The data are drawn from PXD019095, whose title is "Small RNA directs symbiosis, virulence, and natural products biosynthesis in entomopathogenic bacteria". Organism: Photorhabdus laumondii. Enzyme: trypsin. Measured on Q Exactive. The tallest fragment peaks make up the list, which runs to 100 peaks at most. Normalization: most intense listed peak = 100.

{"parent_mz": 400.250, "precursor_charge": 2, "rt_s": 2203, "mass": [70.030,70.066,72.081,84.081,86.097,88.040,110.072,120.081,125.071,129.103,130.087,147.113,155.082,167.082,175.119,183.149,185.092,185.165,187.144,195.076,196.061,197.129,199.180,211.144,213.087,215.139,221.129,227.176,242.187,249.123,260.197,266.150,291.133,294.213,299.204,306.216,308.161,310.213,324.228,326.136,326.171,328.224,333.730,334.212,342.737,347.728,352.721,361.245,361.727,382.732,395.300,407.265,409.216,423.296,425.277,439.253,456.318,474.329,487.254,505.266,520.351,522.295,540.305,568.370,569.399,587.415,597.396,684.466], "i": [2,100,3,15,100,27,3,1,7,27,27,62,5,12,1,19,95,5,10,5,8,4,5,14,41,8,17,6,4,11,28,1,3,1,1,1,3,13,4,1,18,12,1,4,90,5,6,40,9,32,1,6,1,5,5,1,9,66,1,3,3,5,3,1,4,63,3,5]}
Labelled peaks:
y1 147.113
y2 260.197
y3 361.245
y4 474.329
y5 587.415
y5++ 294.213
y6 684.466
y6++ 342.737
b2 213.087
b3 326.171
b4 439.253
b5 540.305
y1-H2O 129.103
y1-NH3 130.087
y2-H2O 242.187
y4-H2O 456.318
y5-H2O 569.399
y6-H2O++ 333.730
b2-H2O 195.076
b3-H2O 308.161
b5-H2O 522.295
a1 88.040
a2 185.092
PL-CO internal 183.149
LT-CO internal 187.144
LT-H2O internal 197.129
LL-CO internal 199.180
PL internal 211.144
LT internal 215.139
LL internal 227.176
LLT-H2O internal 310.213
PLL internal 324.228
LLT internal 328.224
PLLT internal 425.277
imm(P) 70.066
imm(K-NH3) 84.081
imm(L/I) 86.097
Leading candidate: DPLLTIK
Probability: 0.99
Calculated mass: 798.4851 Da
Intensity explained: 85%
Bonds covered: 6 of 6
From protein: Uncharacterized protein (GPY51_05945, A0A6L9JHU2)
Protein's organism: Photorhabdus laumondii
Measured neutral mass: 798.485 Da
Residues whose order the peaks leave open: none